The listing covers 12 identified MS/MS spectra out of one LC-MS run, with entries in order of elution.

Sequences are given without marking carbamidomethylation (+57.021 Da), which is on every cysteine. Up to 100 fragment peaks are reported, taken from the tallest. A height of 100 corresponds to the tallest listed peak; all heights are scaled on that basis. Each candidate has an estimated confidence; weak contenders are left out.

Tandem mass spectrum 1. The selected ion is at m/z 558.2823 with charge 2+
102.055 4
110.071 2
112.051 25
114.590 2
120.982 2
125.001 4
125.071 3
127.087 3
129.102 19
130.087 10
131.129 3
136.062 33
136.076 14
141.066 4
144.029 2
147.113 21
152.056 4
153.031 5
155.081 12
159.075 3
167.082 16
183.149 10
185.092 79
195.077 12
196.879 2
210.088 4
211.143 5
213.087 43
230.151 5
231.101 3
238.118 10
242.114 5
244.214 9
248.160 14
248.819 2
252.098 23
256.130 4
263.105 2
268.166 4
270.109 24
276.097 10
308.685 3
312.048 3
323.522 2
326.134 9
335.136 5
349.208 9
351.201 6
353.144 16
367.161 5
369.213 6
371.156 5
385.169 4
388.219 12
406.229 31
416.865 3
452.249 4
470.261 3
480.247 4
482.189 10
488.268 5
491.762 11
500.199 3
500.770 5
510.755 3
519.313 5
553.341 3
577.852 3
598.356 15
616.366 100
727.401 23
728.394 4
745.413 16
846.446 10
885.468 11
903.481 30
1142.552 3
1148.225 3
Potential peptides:
- DPGTEPLGTTK	0.99
Ions assigned:
mz,ion
147.113,y_1 +K
248.160,y_2 +T
349.208,y_3 +T
406.229,y_4 +G
519.313,y_5 +L
616.366,y_6 +P
308.685,y_6^2
745.413,y_7 +E
846.446,y_8 +T
903.481,y_9 +G
452.249,y_9^2
500.770,y_10^2 +P
213.087,b_2 +DP
270.109,b_3 +G
371.156,b_4 +T
500.199,b_5 +E
129.102,y_1-H2O
130.087,y_1-NH3
230.151,y_2-H2O
388.219,y_4-H2O
598.356,y_6-H2O
727.401,y_7-H2O
885.468,y_9-H2O
491.762,y_10-H2O^2
195.077,b_2-H2O
252.098,b_3-H2O
353.144,b_4-H2O
482.189,b_5-H2O
185.092,a_2
242.114,a_3
127.087,int PG-CO
141.066,int GT-H2O
155.081,int PG
159.075,int GT
183.149,int PL-CO
211.143,int PL
238.118,int PGT-H2O
256.130,int PGT
268.166,int PLG
369.213,int PLGT
385.169,int PGTE
470.261,int PLGTT
102.055,Imm-E

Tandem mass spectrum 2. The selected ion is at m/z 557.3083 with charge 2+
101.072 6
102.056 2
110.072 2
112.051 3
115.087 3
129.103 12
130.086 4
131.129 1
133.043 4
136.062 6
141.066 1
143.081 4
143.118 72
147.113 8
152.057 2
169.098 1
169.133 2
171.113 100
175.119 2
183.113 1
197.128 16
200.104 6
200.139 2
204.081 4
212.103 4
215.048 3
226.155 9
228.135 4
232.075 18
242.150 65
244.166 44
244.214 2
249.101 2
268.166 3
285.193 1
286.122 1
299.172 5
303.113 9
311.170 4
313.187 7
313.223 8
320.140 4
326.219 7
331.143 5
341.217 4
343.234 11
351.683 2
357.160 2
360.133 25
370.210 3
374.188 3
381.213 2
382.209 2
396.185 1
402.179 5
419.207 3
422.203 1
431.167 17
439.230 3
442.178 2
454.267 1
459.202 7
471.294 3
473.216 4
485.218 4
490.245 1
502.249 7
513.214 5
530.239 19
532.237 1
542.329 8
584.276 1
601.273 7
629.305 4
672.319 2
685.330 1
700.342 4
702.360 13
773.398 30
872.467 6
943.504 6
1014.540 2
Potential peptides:
- VAAVACAQVPK	0.99
Ions assigned:
mz,ion
147.113,y_1 +K
244.166,y_2 +P
343.234,y_3 +V
471.294,y_4 +Q
542.329,y_5 +A
702.360,y_6 +C
351.683,y_6^2
773.398,y_7 +A
872.467,y_8 +V
943.504,y_9 +A
1014.540,y_10 +A
171.113,b_2 +VA
242.150,b_3 +A
341.217,b_4 +V
129.103,y_1-H2O
130.086,y_1-NH3
226.155,y_2-H2O
454.267,y_4-NH3
685.330,y_6-NH3
143.118,a_2
313.223,a_4
115.087,int AA-CO
143.081,int AA
169.133,int VP-CO
197.128,int VP
200.104,int AQ
200.139,int QV-CO
204.081,int AC-CO
228.135,int QV
232.075,int AC
299.172,int AQV
303.113,int ACA
313.187,int AAVA
331.143,int VAC
360.133,int CAQ
402.179,int AVAC
459.202,int CAQV
101.072,Imm-Q
133.043,Imm-C(cam)

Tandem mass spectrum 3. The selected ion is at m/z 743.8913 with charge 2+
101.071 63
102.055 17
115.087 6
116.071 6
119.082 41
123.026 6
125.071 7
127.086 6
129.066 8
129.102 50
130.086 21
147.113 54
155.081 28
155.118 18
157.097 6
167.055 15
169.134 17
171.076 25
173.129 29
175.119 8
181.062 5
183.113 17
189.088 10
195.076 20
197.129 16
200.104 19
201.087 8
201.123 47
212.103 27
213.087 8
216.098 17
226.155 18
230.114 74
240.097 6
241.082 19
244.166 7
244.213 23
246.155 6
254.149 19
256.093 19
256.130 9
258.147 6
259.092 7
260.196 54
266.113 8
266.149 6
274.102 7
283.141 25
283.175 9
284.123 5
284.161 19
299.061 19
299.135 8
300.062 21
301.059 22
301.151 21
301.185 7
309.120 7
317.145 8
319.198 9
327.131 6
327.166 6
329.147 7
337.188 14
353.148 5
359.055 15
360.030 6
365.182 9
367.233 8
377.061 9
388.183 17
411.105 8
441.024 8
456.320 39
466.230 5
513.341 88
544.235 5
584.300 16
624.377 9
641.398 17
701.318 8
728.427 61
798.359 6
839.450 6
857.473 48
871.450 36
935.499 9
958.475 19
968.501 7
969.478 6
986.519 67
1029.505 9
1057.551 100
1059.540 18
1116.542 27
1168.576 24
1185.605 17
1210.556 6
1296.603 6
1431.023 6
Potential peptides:
- LSTQAEESQGPVLK	0.99
Ions assigned:
mz,ion
147.113,y_1 +K
260.196,y_2 +L
456.320,y_4 +PV
513.341,y_5 +G
641.398,y_6 +Q
728.427,y_7 +S
857.473,y_8 +E
986.519,y_9 +E
1057.551,y_10 +A
1185.605,y_11 +Q
201.123,b_2 +LS
129.102,y_1-H2O
130.086,y_1-NH3
624.377,y_6-NH3
968.501,y_9-H2O
1168.576,y_11-NH3
584.300,y_11-H2O^2
183.113,b_2-H2O
284.161,b_3-H2O
1210.556,b_12-NH3
173.129,a_2
254.149,int GPV
283.141,int QGP
299.135,int STQ-H2O
301.151,int TQA
317.145,int STQ
329.147,int QAE
367.233,int GPVL
388.183,int STQA
101.071,Imm-Q
102.055,Imm-E

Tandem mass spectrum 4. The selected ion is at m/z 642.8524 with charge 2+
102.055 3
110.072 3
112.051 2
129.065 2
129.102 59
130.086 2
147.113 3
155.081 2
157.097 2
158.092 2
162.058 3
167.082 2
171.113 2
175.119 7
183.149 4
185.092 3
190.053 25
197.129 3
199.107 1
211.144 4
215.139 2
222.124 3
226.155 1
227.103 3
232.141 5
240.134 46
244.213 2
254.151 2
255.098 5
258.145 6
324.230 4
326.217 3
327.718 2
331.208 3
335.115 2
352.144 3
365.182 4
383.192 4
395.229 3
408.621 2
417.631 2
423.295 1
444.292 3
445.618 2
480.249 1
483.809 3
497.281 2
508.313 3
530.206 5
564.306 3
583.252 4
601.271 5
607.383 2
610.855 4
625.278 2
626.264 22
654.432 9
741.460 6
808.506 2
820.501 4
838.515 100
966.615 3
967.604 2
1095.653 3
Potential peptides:
- [Acetyl]-M[Oxidation]EKPSPLLVGR	0.99
Ions assigned:
mz,ion
175.119,y_1 +R
232.141,y_2 +G
331.208,y_3 +V
444.292,y_4 +L
654.432,y_6 +PL
327.718,y_6^2
741.460,y_7 +S
838.515,y_8 +P
966.615,y_9 +K
483.809,y_9^2
1095.653,y_10 +E
190.053,b_1 +[Acetyl]-M[Oxidation]
158.092,y_1-NH3
820.501,y_8-H2O
255.098,b_2-CH4SO
383.192,b_3-CH4SO
480.249,b_4-CH4SO
162.058,a_1
610.855,precursor-CH4SO^2
129.102,int VG-CO
157.097,int VG
167.082,int PS-H2O
183.149,int PL-CO
185.092,int PS
211.144,int PL
226.155,int KP
240.134,int EK-H2O
258.145,int EK
324.230,int PLL
395.229,int PSPL
423.295,int PLLV
508.313,int PSPLL
607.383,int PSPLLV
102.055,Imm-E

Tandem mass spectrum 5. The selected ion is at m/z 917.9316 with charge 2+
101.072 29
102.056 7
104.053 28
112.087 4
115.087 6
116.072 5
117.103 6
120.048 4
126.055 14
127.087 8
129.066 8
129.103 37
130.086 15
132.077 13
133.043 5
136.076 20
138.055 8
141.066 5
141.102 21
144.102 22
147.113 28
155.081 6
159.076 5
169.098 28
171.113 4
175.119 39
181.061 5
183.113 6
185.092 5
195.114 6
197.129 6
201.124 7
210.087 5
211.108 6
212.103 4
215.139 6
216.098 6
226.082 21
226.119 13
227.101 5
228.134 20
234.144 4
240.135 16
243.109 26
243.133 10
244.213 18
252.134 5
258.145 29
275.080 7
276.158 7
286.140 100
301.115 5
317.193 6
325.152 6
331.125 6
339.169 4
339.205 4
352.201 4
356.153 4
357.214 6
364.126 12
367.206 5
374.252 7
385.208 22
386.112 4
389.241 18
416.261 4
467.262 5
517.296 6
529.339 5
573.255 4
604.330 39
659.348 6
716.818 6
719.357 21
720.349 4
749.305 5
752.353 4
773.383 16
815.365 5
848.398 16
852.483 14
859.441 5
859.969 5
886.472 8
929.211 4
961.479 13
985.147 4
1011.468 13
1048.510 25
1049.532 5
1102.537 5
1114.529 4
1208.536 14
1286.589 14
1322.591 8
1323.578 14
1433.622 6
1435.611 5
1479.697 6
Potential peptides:
- GDIVQNCSLEDSQIEK	0.99
Ions assigned:
mz,ion
147.113,y_1 +K
276.158,y_2 +E
389.241,y_3 +I
517.296,y_4 +Q
604.330,y_5 +S
719.357,y_6 +D
848.398,y_7 +E
961.479,y_8 +L
1048.510,y_9 +S
1208.536,y_10 +C
1322.591,y_11 +N
286.140,b_3 +GDI
385.208,b_4 +V
129.103,y_1-H2O
130.086,y_1-NH3
1433.622,y_12-NH3
716.818,y_12-H2O^2
258.145,a_3
357.214,a_4
331.125,int DSQ
101.072,Imm-Q
102.056,Imm-E
133.043,Imm-C(cam)

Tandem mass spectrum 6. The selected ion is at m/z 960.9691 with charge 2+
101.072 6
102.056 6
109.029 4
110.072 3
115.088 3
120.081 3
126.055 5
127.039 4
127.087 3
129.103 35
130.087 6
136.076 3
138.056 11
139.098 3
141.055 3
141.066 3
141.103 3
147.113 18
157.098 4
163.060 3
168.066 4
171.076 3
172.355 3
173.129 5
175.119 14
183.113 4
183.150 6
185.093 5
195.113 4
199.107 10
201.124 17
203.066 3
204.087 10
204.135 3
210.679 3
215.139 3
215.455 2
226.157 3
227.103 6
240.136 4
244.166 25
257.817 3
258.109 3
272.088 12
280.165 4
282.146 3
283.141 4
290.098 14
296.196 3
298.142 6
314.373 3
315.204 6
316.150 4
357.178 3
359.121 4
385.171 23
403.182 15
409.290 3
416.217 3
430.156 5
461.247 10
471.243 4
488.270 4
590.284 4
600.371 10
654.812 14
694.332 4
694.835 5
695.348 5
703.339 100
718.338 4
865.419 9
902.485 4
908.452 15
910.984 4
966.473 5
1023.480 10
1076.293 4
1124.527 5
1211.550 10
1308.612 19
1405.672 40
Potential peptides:
- LSDSLPPSTGTFQEAQSR	0.99
Ions assigned:
mz,ion
175.119,y_1 +R
461.247,y_4 +AQS
590.284,y_5 +E
718.338,y_6 +Q
865.419,y_7 +F
966.473,y_8 +T
1023.480,y_9 +G
1124.527,y_10 +T
1211.550,y_11 +S
1308.612,y_12 +P
654.812,y_12^2
1405.672,y_13 +P
703.339,y_13^2
201.124,b_2 +LS
316.150,b_3 +D
403.182,b_4 +S
694.332,y_13-H2O^2
694.835,y_13-NH3^2
183.113,b_2-H2O
298.142,b_3-H2O
385.171,b_4-H2O
173.129,a_2
157.098,int PS-CO
185.093,int PS
195.113,int PP
203.066,int SD
258.109,int QE
272.088,int SDS-H2O
282.146,int PPS
290.098,int SDS
101.072,Imm-Q
102.056,Imm-E
120.081,Imm-F

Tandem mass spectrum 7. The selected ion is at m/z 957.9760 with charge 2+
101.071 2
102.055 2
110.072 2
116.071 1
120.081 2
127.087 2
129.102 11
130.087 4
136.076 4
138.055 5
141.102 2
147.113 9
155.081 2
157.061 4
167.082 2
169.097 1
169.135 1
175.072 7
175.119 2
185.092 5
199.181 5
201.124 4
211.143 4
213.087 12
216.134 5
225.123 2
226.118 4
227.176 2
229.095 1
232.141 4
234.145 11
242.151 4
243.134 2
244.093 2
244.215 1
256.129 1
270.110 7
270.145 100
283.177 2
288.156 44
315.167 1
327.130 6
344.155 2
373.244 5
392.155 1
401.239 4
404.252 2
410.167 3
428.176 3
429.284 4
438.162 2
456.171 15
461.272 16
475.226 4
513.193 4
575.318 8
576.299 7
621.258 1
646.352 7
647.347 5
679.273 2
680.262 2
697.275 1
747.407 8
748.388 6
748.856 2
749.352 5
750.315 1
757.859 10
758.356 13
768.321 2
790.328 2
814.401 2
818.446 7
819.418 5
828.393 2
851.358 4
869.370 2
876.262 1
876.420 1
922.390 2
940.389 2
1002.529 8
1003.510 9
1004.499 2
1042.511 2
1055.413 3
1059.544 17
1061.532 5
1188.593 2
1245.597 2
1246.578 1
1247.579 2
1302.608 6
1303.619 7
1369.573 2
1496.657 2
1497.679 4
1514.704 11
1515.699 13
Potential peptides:
- SSLLPDGGEGPSATANGGLSK	0.99
Ions assigned:
mz,ion
147.113,y_1 +K
234.145,y_2 +S
404.252,y_4 +GL
461.272,y_5 +G
575.318,y_6 +N
646.352,y_7 +A
747.407,y_8 +T
818.446,y_9 +A
1002.529,y_11 +PS
1059.544,y_12 +G
1188.593,y_13 +E
1245.597,y_14 +G
1514.704,y_17 +PDG
757.859,y_17^2
814.401,y_18^2 +L
175.072,b_2 +SS
288.156,b_3 +L
401.239,b_4 +L
129.102,y_1-H2O
130.087,y_1-NH3
216.134,y_2-H2O
1042.511,y_12-NH3
1497.679,y_17-NH3
748.856,y_17-H2O^2
749.352,y_17-NH3^2
157.061,b_2-H2O
270.145,b_3-H2O
373.244,a_4
127.087,int GP-CO
155.081,int GP
167.082,int PS-H2O
185.092,int PS
199.181,int LL-CO
201.124,int SL
211.143,int LP
213.087,int PD
227.176,int LL
229.095,int NGG
244.093,int GGE
256.129,int PSA
270.110,int PDG
315.167,int GGLS
327.130,int PDGG
344.155,int TANG
456.171,int PDGGE
513.193,int PDGGEG
102.055,Imm-E
758.356,y_17^2 isotope
1515.699,y_17 isotope

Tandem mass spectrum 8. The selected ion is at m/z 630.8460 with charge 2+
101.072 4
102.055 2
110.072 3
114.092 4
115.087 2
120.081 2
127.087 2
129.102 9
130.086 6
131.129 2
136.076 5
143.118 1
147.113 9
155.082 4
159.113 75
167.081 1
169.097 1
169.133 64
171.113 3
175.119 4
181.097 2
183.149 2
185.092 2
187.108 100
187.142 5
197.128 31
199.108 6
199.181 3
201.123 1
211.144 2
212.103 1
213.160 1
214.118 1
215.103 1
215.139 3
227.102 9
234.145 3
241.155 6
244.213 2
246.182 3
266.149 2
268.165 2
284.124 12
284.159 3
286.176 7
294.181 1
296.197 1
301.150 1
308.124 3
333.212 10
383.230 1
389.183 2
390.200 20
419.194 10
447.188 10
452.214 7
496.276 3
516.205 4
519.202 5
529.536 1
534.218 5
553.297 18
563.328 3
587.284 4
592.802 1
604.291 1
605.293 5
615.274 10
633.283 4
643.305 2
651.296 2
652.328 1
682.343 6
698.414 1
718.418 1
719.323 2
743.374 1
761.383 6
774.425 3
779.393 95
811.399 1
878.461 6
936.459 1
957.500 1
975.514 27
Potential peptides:
- SVVPVPEGYSVK	0.99
Ions assigned:
mz,ion
147.113,y_1 +K
246.182,y_2 +V
333.212,y_3 +S
496.276,y_4 +Y
553.297,y_5 +G
682.343,y_6 +E
779.393,y_7 +P
390.200,y_7^2
878.461,y_8 +V
975.514,y_9 +P
187.108,b_2 +SV
286.176,b_3 +V
383.230,b_4 +P
129.102,y_1-H2O
130.086,y_1-NH3
761.383,y_7-H2O
957.500,y_9-H2O
169.097,b_2-H2O
268.165,b_3-H2O
159.113,a_2
169.133,int VP-CO
197.128,int VP
199.108,int PE-CO
227.102,int PE
284.124,int PEG
294.181,int PVP
296.197,int VVP
308.124,int GYS
447.188,int PEGY
534.218,int PEGYS
643.305,int PVPEGY
102.055,Imm-E
136.076,Imm-Y

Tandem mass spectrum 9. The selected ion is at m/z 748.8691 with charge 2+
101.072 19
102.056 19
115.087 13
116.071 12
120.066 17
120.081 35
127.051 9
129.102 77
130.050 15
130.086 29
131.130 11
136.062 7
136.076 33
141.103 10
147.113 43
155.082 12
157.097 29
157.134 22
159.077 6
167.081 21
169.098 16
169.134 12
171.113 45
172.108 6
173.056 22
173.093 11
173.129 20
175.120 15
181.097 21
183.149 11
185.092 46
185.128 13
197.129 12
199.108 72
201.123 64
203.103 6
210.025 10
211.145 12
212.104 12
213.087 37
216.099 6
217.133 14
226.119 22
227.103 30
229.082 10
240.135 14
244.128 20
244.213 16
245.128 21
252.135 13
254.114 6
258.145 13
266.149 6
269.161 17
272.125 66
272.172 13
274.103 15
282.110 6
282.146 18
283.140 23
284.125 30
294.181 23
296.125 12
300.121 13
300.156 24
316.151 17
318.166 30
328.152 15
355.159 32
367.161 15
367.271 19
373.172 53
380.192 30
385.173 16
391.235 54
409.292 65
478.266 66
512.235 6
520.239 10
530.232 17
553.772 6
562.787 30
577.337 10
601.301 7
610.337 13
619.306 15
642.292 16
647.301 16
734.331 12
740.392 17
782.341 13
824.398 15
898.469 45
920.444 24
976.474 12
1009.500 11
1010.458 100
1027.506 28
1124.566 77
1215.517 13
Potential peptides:
- GDVTPEGTYVSPFK	0.99
Ions assigned:
mz,ion
147.113,y_1 +K
294.181,y_2 +F
391.235,y_3 +P
478.266,y_4 +S
577.337,y_5 +V
740.392,y_6 +Y
898.469,y_8 +GT
1027.506,y_9 +E
1124.566,y_10 +P
562.787,y_10^2
173.056,b_2 +GD
272.125,b_3 +V
373.172,b_4 +T
129.102,y_1-H2O
130.086,y_1-NH3
1009.500,y_9-H2O
254.114,b_3-H2O
355.159,b_4-H2O
244.128,a_3
284.125,int PEG
316.151,int DVT
328.152,int TPE
385.173,int TPEG
647.301,int PEGTYV
102.056,Imm-E
120.081,Imm-F
136.076,Imm-Y

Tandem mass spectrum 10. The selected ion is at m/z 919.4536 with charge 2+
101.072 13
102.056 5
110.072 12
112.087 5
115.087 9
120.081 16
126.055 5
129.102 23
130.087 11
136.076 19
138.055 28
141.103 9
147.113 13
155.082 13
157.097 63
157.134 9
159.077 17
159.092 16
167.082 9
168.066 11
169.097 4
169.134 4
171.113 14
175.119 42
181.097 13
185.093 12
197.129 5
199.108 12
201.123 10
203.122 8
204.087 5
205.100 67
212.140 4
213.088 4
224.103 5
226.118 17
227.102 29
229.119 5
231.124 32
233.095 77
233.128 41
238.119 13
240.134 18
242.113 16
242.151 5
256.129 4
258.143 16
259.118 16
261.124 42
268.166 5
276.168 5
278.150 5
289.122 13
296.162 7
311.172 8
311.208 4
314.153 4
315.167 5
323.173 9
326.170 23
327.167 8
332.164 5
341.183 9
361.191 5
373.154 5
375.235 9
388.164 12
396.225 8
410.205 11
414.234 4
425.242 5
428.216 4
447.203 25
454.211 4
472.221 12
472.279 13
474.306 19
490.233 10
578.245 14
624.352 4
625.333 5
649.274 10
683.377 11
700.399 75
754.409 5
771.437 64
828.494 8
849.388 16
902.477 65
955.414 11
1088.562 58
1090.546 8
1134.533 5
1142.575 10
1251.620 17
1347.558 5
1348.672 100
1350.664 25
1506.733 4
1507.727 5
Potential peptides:
- TMVGTPYWMAPEVVTR	0.99
Ions assigned:
mz,ion
175.119,y_1 +R
276.168,y_2 +T
375.235,y_3 +V
474.306,y_4 +V
700.399,y_6 +PE
771.437,y_7 +A
902.477,y_8 +M
1088.562,y_9 +W
1251.620,y_10 +Y
1348.672,y_11 +P
1506.733,y_13 +GT
233.095,b_2 +TM
332.164,b_3 +V
490.233,b_5 +GT
683.377,y_6-NH3
754.409,y_7-NH3
314.153,b_3-H2O
472.221,b_5-H2O
205.100,a_2
129.102,int VG-CO
141.103,int AP-CO
157.097,int VG
159.077,int GT
169.097,int AP
171.113,int TP-CO
181.097,int TP-H2O
199.108,int TP
201.123,int VT
227.102,int PE
229.119,int EV
233.128,int PY-CO
238.119,int GTP-H2O
240.134,int VGT-H2O
256.129,int GTP
258.143,int VGT
261.124,int PY
326.170,int PEV
425.242,int PEVV
447.203,int PYW
578.245,int PYWM
102.056,Imm-E
112.087,Imm-R-NH3
136.076,Imm-Y
159.092,Imm-W
1507.727,y_13 isotope

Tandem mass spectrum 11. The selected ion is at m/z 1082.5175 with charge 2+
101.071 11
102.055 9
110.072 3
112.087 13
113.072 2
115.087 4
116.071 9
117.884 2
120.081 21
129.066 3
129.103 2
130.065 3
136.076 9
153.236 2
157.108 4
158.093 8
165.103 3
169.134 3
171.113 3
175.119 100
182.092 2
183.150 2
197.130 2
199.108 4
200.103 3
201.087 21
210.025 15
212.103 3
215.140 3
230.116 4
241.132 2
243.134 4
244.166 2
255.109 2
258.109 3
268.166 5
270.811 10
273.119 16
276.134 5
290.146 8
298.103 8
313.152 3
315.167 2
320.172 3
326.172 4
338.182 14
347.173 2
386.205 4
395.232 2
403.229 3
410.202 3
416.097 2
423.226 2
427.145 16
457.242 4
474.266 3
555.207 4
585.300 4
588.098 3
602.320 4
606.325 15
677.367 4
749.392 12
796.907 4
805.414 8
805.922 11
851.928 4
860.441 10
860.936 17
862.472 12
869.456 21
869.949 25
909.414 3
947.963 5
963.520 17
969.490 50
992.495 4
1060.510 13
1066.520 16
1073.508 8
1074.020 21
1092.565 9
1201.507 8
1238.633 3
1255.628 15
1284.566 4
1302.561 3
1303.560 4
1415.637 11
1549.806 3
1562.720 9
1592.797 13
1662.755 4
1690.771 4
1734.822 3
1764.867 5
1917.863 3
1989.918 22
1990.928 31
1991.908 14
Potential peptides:
- [Gln->pyro-Glu]-QDAEQPTRYETLFQALDR	0.99
Ions assigned:
mz,ion
175.119,y_1 +R
290.146,y_2 +D
403.229,y_3 +L
474.266,y_4 +A
602.320,y_5 +Q
749.392,y_6 +F
862.472,y_7 +L
963.520,y_8 +T
1092.565,y_9 +E
1255.628,y_10 +Y
805.414,y_13^2 +PTR
869.456,y_14^2 +Q
969.490,y_16^2 +AE
298.103,b_3 +[Gln->pyro-Glu]-QDA
427.145,b_4 +E
555.207,b_5 +Q
909.414,b_8 +PTR
1201.507,b_10 +YE
1302.561,b_11 +T
1415.637,b_12 +L
1562.720,b_13 +F
1690.771,b_14 +Q
1989.918,b_17 +ALD
157.108,y_1-H2O
158.093,y_1-NH3
273.119,y_2-NH3
386.205,y_3-NH3
457.242,y_4-NH3
585.300,y_5-NH3
1592.797,y_13-NH3
796.907,y_13-NH3^2
860.441,y_14-H2O^2
860.936,y_14-NH3^2
1073.508,precursor-H2O^2
171.113,int PT-CO
197.130,int TL-H2O
199.108,int PT
200.103,int QA
201.087,int AE
215.140,int TL
258.109,int EQ
276.134,int FQ
320.172,int RY
347.173,int FQA
101.071,Imm-Q
102.055,Imm-E
112.087,Imm-R-NH3
120.081,Imm-F
136.076,Imm-Y
805.922,y_13^2 isotope
1303.560,b_11 isotope
1990.928,b_17 isotope

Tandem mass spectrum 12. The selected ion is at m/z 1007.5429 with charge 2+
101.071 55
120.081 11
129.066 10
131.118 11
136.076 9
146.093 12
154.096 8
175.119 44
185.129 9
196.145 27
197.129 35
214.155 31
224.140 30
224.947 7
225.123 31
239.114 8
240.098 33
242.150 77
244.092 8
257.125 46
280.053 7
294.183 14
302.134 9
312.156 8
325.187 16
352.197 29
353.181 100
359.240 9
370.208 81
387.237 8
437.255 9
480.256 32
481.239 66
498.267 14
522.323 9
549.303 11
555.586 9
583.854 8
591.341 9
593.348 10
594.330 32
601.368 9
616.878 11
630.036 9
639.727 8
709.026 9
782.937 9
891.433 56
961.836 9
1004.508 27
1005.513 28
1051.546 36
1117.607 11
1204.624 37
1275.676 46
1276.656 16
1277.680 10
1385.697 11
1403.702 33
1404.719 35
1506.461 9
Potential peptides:
- QLQQIQASLLGSMEQALR	0.99
Ions assigned:
mz,ion
175.119,y_1 +R
359.240,y_3 +AL
891.433,y_8
1004.508,y_9 +L
1117.607,y_10 +L
1204.624,y_11 +S
1275.676,y_12 +A
242.150,b_2 +QL
370.208,b_3 +Q
498.267,b_4 +Q
224.140,b_2-H2O
225.123,b_2-NH3
352.197,b_3-H2O
353.181,b_3-NH3
480.256,b_4-H2O
481.239,b_4-NH3
593.348,b_5-H2O
594.330,b_5-NH3
101.071,a_1
214.155,a_2
185.129,int AL
257.125,int QQ
1005.513,y_9 isotope

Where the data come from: Sample organism: Homo sapiens. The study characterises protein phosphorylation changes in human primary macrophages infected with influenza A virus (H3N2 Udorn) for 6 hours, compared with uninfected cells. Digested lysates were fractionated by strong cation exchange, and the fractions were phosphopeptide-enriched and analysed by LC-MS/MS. The sample: material: primary macrophages; treatment: influenza A virus infection (H3N2 Udorn); time: 6 h; extract: phosphopeptide enrichment (iron affinity); method: Q Exactive positive DDA top10 HCD, 110 min gradient. Spectra were acquired by HCD fragmentation.